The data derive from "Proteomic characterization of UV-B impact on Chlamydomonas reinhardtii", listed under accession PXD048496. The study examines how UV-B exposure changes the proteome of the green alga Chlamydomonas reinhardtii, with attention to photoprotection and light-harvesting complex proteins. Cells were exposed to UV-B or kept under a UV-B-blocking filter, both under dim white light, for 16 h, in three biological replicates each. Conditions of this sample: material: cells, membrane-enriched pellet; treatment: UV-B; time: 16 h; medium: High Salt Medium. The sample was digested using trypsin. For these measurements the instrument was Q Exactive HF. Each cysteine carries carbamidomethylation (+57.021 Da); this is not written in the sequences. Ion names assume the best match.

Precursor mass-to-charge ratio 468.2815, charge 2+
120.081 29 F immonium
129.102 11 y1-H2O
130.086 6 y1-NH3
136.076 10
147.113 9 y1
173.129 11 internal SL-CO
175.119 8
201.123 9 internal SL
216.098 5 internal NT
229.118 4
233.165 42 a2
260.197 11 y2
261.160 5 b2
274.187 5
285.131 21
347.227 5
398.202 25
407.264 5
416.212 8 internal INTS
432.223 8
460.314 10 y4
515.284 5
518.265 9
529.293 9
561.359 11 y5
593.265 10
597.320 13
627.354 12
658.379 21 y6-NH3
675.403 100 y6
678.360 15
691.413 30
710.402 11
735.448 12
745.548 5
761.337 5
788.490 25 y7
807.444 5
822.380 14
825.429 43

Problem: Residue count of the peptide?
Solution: A total of 8 residues.

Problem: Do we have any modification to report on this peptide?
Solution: No, none.

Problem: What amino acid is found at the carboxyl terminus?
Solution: Residue: lysine (K).

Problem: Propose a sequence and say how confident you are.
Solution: FINTSLLK
Chance of being right: 99%
Also possible: none found